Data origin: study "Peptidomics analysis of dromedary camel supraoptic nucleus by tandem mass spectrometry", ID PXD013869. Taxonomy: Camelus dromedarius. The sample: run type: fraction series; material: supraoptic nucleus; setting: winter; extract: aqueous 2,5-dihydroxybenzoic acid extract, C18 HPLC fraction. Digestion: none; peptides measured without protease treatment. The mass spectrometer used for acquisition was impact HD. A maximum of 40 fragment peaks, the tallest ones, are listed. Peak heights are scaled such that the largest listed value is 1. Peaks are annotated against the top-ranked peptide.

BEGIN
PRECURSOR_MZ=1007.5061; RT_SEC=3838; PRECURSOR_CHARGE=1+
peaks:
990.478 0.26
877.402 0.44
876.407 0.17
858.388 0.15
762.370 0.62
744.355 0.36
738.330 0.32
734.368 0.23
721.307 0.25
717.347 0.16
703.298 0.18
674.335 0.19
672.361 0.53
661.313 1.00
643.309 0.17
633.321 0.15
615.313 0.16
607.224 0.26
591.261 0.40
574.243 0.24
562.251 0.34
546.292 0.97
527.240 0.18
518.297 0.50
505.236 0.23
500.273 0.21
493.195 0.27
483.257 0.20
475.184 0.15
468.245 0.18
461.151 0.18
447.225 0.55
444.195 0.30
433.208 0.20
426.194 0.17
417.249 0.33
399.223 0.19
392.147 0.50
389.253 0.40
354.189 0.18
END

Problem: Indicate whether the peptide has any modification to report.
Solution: The answer is no.

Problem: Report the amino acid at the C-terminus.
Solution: Leucine or isoleucine, written L/I.

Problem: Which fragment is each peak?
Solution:
591.261	y5
738.330	y6 +F
417.249	b4
546.292	b5 +E
661.313	b6 +D
762.370	b7 +T
876.407	b8 +N
721.307	y6-17
643.309	b6-18
744.355	b7-18
389.253	a4
518.297	a5
633.321	a6
734.368	a7
990.478	precursor-17
392.147	internal FED
447.225	internal GLFE
493.195	internal FEDT

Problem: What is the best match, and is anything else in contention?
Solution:
* VGLFEDTNL 99%

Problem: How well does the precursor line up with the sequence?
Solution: Since the calculated m/z is 1007.5044, the error works out to +1.7 ppm.

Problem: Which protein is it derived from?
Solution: Histone H2A type 2-A (Cadr_000024879, A0A5N4CPG3), residues 459 to 467; the same sequence is also encoded elsewhere (other genes: 10).

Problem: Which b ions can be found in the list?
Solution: b4, b5, b6, b7 and b8.

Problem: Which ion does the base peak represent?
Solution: mz=661.313; ion=b6; description=the first 6 residues (VGLFED), charge 1+